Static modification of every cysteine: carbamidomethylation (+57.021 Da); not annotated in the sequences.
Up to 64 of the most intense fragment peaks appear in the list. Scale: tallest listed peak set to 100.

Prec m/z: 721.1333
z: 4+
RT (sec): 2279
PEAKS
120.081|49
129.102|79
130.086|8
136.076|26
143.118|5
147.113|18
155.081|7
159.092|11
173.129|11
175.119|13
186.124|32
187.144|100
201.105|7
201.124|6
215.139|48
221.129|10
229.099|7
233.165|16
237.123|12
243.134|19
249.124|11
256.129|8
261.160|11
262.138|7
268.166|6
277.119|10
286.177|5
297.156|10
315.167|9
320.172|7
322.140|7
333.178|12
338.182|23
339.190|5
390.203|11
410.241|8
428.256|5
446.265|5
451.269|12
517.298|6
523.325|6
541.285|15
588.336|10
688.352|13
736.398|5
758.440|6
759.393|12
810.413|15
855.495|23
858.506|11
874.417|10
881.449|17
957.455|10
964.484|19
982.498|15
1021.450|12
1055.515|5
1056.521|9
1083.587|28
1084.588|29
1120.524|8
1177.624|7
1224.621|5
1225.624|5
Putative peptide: ISHISTGGGATLEFLEGKPMPGIAAIADK
ID confidence: firm
Other contenders: n/a
Modified residues: none
Chemical formula: C128H209N33O40S
Calculated mass: 2880.5055 Da
Cleavages seen: 16 of 28
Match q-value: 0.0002
Measured neutral mass: 2880.504 Da
Order not fixed by the main ion series: I1-S2, S5-G9, L12-E13, F14-K18, P19-M20, G22-I23
Marked peaks: 120.08 [imm. F], 129.10 [y1-H2O], 130.09 [y1-NH3], 147.11 [y1], 173.13 [a2], 201.12 [b2], 262.14 [y2], 268.17 [PGI internal], 286.18 [ATL internal], 315.17 [y3-H2O], 333.18 [y3], 338.18 [b3], 390.20 [LEF internal], 410.24 [PGIAA internal], 428.26 [y9^2], 446.27 [y4], 451.27 [b4], 517.30 [y5], 523.33 [PGIAAI internal], 588.34 [y6], 758.44 [y8], 810.41 [b9], 855.50 [y9], 881.45 [b10], 964.48 [b11-H2O], 982.50 [b11], 1083.59 [y11], 1084.59 [y22-H2O^2], 1224.62 [b13], 1225.62 [b13+i]

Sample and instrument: The protein sample was treated with trypsin for digestion. MS instrument: Q Exactive HF | fragmentation: HCD.